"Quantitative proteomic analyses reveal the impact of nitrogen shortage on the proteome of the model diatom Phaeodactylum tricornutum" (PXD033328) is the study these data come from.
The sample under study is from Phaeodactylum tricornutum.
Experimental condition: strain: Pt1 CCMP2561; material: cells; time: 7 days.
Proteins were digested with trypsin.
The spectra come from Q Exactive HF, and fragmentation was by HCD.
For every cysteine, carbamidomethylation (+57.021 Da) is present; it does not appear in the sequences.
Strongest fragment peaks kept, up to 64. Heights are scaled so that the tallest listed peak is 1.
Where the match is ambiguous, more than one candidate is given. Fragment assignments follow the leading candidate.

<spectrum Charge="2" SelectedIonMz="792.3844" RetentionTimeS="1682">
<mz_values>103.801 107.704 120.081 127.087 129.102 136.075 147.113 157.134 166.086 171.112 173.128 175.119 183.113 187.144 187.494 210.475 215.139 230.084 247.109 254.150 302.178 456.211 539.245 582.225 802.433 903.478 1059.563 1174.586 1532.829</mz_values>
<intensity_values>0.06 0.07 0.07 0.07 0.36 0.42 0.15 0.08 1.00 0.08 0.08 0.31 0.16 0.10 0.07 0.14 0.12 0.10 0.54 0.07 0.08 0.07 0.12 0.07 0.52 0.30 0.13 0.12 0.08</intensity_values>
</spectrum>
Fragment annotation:
| m/z | ion |
|---|---|
| 147.113 | y1+ +K |
| 802.433 | y7+ |
| 903.478 | y8+ +T |
| 1059.563 | y10+ +GV |
| 1174.586 | y11+ +D |
| 247.109 | b2+ +VM[Oxidation] |
| 582.225 | b5+ +YDG |
| 129.102 | y1-H2O+ |
| 183.113 | b2-CH4SO+ |
| 456.211 | internal-PTEQ |
| 136.075 | immonium Y |
Hits:
- VM[Oxidation]YDGVTPTEQTVK | confident
Formula: C68H110N16O25S | Calculated monoisotopic mass: 1582.7549 Da | Error: -0.4 ppm | Bonds covered: 7 of 13 | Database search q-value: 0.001 | Precursor neutral mass: 1582.754 Da | Stretches of unproven order: V1-M2, P8-V13